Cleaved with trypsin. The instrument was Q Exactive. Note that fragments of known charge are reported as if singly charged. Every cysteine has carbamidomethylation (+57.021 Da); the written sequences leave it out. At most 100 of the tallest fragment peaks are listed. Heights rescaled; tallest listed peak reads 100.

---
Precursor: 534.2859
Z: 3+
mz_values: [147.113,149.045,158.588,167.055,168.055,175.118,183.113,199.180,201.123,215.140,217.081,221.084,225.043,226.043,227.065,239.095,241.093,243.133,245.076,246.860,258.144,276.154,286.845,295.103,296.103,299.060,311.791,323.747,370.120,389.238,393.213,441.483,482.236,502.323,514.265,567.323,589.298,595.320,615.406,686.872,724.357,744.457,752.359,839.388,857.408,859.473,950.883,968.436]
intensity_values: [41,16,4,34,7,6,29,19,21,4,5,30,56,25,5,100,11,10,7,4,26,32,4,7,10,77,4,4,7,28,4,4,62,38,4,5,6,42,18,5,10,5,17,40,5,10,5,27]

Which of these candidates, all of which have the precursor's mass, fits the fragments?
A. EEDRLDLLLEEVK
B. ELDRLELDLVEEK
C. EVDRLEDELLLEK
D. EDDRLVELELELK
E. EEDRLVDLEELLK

C, i.e. EVDRLEDELLLEK.

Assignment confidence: high, 99%
Fragment ions: y1 = 147.113, a2 = 201.123, LE-CO internal = 215.140, ED-CO internal = 217.081, ED-H2O internal = 227.065, LE internal = 243.133, ED internal = 245.076, y2-H2O = 258.144, y2 = 276.154, y3 = 389.238, b4-H2O = 482.236, y4 = 502.323, DRLE internal = 514.265, b5-H2O = 595.320, y5 = 615.406, y11 2+ = 686.872, b6-H2O = 724.357, y6 = 744.457, b7-H2O = 839.388, b7 = 857.408, y7 = 859.473, b8-H2O = 968.436